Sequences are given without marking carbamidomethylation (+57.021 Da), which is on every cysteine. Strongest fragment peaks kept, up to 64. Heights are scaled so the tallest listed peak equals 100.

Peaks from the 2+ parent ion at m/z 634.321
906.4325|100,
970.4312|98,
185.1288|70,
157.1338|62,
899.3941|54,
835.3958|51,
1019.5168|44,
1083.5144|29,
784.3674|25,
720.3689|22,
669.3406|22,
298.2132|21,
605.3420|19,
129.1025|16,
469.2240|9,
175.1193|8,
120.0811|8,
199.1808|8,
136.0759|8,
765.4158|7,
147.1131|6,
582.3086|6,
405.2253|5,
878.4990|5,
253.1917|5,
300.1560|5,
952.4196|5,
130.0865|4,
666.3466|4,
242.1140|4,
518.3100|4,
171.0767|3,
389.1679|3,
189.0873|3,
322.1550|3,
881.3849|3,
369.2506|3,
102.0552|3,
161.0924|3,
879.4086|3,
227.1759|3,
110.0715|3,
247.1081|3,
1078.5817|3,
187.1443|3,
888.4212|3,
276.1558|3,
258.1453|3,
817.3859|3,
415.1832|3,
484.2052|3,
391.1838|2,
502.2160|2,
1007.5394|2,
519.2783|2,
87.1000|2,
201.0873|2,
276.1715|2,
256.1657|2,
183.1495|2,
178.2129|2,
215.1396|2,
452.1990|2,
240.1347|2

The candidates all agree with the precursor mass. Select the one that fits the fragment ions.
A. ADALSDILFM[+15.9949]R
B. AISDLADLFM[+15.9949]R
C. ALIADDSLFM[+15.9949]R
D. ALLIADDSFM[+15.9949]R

Answer: C
The number of matched b and y ions is 4 for A, 6 for B, 12 for C and 7 for D.

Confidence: firm
Ion assignments:
906.4325 → y8-CH4SO
970.4312 → y8
185.1288 → b2
157.1338 → a2
899.3941 → y7
835.3958 → y7-CH4SO
1019.5168 → y9-CH4SO
1083.5144 → y9
784.3674 → y6
720.3689 → y6-CH4SO
669.3406 → y5
298.2132 → b3
605.3420 → y5-CH4SO
469.2240 → y3
175.1193 → y1
120.0811 → imm. F
199.1808 → internal LI-CO
582.3086 → y4
405.2253 → y3-CH4SO
300.1560 → internal IAD
952.4196 → y8-H2O
518.3100 → y4-CH4SO
322.1550 → y2
881.3849 → y7-H2O
369.2506 → b4
227.1759 → internal LI
415.1832 → internal IADD
452.1990 → y3-NH3